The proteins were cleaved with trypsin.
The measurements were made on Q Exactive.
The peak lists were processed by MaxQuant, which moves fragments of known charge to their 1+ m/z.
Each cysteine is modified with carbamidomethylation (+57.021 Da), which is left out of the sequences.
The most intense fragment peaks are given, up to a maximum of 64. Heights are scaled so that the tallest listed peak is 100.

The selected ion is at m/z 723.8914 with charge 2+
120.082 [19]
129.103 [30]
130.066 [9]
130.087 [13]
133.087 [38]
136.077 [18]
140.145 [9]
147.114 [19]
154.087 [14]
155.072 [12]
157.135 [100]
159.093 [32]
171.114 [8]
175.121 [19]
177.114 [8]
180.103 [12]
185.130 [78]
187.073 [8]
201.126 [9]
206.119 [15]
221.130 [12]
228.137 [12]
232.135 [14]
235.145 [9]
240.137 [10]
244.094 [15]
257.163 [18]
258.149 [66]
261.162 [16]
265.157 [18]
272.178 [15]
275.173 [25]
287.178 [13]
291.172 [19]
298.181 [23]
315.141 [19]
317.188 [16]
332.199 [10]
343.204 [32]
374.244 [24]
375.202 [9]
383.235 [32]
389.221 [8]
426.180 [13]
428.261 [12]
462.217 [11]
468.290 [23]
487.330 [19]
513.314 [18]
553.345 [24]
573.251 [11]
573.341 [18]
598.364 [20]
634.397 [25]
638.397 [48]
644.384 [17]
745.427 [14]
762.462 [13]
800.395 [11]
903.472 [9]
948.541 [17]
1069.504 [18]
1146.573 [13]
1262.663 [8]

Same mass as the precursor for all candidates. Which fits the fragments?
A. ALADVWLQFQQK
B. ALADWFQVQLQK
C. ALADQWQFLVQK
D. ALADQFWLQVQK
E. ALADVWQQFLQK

(C)

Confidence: high
Peak assignments: [(120.082, "F immonium"), (129.103, "y1-H2O"), (130.087, "y1-NH3"), (147.114, "y1"), (157.135, "a2"), (159.093, "W immonium"), (185.130, "b2"), (257.163, "y2-H2O"), (258.149, "y2-NH3"), (275.173, "y2"), (374.244, "y3"), (389.221, "internal-QFL"), (462.217, "internal-WQF"), (487.330, "y4"), (634.397, "y5"), (745.427, "y6-NH3"), (762.462, "y6"), (948.541, "y7"), (1262.663, "y10")]